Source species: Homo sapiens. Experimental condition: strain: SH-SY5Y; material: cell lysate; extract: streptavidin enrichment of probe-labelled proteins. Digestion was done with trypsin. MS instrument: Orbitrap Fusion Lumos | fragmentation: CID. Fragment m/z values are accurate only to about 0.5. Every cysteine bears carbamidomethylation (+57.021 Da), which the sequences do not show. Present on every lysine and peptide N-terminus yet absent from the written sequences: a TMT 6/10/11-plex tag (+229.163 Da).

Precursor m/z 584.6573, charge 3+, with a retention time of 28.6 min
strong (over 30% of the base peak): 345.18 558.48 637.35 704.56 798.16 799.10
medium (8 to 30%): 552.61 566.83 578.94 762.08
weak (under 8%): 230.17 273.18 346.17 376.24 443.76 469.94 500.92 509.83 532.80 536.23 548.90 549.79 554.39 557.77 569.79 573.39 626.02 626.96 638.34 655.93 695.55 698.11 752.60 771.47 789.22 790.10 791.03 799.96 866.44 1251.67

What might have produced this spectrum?
1. DPSKNDTCK (prob. 99%)

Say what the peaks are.
y1 (376.24) | y2 (536.23) | y3 (637.35) | y5 (866.44) | y7++ (655.93) | y8++ (704.56) | b1 (345.18) | b4++ (443.76) | b5++ (500.92) | b6++ (558.48) | y8-H2O++ (695.55) | precursor-H2O+++ (578.94) | y3 isotope (638.34)

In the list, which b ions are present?
b1, b4, b5 and b6.

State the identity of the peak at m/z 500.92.
m/z 500.92, ion b5++, the first 5 residues (DPSKN), charge 2+.